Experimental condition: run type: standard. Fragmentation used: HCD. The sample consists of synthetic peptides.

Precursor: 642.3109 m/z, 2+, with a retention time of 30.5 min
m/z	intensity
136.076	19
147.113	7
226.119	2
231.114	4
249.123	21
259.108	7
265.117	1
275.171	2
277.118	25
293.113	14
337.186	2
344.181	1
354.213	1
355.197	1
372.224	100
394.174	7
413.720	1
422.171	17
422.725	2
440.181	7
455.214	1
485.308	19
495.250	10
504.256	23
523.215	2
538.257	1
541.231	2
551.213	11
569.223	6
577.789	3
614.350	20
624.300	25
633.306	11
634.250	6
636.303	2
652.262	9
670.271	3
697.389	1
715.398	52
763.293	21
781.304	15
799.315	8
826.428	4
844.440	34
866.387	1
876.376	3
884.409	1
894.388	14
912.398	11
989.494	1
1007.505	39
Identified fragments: 147.113 is y1 +K | 275.171 is y2 +Q | 372.224 is y3 +P | 485.308 is y4 +I | 614.350 is y5 +E | 715.398 is y6 +T | 844.440 is y7 +E | 422.725 is y7++ | 1007.505 is y8 +Y | 504.256 is y8++ | 577.789 is y9++ +F | 277.118 is b2 +EF | 440.181 is b3 +Y | 569.223 is b4 +E | 670.271 is b5 +T | 799.315 is b6 +E | 912.398 is b7 +I | 354.213 is y3-H2O | 355.197 is y3-NH3 | 697.389 is y6-H2O | 826.428 is y7-H2O | 413.720 is y7-H2O++ | 989.494 is y8-H2O | 495.250 is y8-H2O++ | 259.108 is b2-H2O | 422.171 is b3-H2O | 551.213 is b4-H2O | 652.262 is b5-H2O | 781.304 is b6-H2O | 894.388 is b7-H2O | 249.123 is a2 | 541.231 is a4 | 884.409 is a7 | 633.306 is precursor-H2O++ | 226.119 is int(PQ) | 265.117 is int(YE-CO) | 293.113 is int(YE) | 344.181 is int(TEI) | 136.076 is imm. Y
Candidates, best first:
* EFYETEIPQK (very strong)
Modified residues: none; Calculated mass: 1282.6081 Da; Explained intensity: 88%; Observed mass: 1282.607 Da